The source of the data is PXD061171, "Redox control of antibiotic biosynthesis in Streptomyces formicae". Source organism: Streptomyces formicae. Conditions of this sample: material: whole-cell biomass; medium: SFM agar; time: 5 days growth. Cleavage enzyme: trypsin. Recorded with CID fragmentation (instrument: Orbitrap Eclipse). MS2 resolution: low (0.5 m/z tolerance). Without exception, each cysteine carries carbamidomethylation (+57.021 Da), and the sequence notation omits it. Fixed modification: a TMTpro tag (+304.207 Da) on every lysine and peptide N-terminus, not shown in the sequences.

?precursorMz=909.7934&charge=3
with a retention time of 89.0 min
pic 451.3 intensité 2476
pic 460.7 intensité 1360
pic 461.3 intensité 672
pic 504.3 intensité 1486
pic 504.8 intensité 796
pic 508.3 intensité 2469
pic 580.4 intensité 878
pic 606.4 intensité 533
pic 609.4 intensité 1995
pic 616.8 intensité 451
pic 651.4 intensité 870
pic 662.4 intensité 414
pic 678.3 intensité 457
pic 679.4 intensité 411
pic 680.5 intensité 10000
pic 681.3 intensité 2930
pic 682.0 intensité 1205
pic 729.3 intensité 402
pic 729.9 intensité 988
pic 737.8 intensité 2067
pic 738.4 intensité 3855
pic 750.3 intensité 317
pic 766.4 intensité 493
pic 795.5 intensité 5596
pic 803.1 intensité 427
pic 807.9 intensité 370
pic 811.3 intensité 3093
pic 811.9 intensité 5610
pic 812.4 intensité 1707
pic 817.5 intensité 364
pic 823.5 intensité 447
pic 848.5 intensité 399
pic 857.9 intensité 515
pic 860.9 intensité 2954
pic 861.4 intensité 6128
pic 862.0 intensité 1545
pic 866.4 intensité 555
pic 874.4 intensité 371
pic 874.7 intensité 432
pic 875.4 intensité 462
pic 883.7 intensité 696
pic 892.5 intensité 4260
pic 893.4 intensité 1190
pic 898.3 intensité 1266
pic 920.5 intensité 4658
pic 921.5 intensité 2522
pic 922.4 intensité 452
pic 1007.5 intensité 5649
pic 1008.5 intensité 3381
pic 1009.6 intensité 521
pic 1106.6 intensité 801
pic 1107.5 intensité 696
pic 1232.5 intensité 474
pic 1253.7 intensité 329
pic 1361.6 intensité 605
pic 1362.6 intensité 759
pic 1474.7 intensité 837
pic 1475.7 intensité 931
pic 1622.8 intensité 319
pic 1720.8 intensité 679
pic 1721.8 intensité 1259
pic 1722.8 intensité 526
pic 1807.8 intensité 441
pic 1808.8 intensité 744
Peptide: TGYTGEDGFELFVSPGDAEK
Assignment confidence: firm, 99%
Close rivals: none
Formula: C110[13C]14H185N23[15N]4O41; Bond coverage: 10 of 19; Source protein: Aminomethyltransferase (gcvT, A0A291QGS8); Protein positions: 190-209; Measured neutral mass: 2726.358 Da; Residues the ladder does not order: T1-F9, G16-D17
Identified fragments: y1+ (451.3) | y2+ (580.4) | y3+ (651.4) | y5+ (823.5) | y6+ (920.5) | y6++ (460.7) | y7+ (1007.5) | y7++ (504.3) | y8+ (1106.6) | y9+ (1253.7) | b9+ (1232.5) | b10+ (1361.6) | b11+ (1474.7) | b11++ (737.8) | b12++ (811.9) | b13+ (1720.8) | b13++ (861.4) | b14+ (1807.8) | y6+ isotope (921.5) | y7+ isotope (1008.5) | y8+ isotope (1107.5) | b11+ isotope (1475.7)